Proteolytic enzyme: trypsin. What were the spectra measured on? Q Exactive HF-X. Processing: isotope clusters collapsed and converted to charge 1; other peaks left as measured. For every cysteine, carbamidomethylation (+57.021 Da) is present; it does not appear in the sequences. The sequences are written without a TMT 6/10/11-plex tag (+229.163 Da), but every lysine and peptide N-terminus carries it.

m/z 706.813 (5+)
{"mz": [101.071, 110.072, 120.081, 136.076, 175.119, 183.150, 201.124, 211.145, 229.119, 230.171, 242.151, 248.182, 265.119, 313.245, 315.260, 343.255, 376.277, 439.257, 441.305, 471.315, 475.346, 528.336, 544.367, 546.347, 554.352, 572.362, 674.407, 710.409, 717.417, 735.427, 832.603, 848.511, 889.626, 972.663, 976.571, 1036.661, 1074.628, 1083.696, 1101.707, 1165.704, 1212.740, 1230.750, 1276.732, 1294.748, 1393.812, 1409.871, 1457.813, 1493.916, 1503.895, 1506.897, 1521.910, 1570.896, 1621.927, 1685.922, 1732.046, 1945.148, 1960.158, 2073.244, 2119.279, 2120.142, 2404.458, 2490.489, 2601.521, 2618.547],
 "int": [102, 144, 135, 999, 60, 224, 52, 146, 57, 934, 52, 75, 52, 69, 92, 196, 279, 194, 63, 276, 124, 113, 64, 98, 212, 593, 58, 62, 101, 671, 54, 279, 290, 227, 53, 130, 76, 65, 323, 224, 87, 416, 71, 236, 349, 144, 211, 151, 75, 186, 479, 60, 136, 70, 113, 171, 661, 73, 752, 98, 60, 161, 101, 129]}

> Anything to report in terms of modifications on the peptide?
Affirmative: oxidation on M18.

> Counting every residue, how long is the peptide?
Peptide length = 22 residues.

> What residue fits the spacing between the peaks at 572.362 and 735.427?
Gap of 163.065 observed, consistent with residue mass 163.063 for tyrosine (Y).

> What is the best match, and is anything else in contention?
IQTYLQSTKPIIDLYEEM[+15.9949]GKVK - secure

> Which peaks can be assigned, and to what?
101.071 (imm(Q)); 136.076 (imm(Y)); 183.150 (int. PI-CO); 201.124 (int. ID-CO); 211.145 (int. PI); 229.119 (int. ID); 230.171 (tag ion); 242.151 (int. LQ); 265.119 (int. TY); 315.260 (a1); 343.255 (b1); 376.277 (y1); 439.257 (int. PIID); 471.315 (b2); 475.346 (y2); 528.336 (int. STK-H2O); 544.367 (a3); 546.347 (int. STK); 554.352 (b3-H2O); 572.362 (b3); 674.407 (int. QSTK); 717.417 (b4-H2O); 735.427 (b4); 832.603 (y3); 848.511 (b5); 889.626 (y4); 972.663 (y5-CH4SO); 976.571 (b6); 1036.661 (y5); 1101.707 (y6-CH4SO); 1165.704 (y6); 1230.750 (y7-CH4SO); 1276.732 (y7-H2O); 1294.748 (y7); 1393.812 (y8-CH4SO); 1457.813 (y8); 1493.916 (a9); 1503.895 (b9-H2O); 1506.897 (y9-CH4SO); 1521.910 (b9); 1570.896 (y9); 1621.927 (y10-CH4SO); 1685.922 (y10); 1732.046 (b11); 1945.148 (y13-CH4SO); 1960.158 (b13); 2073.244 (b14); 2490.489 (y16-CH4SO); 2618.547 (y17-CH4SO)

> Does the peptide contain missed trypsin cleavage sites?
1 found, after K20.

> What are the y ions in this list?
y1, y2, y3, y4, y5, y6, y7, y8, y9 and y10.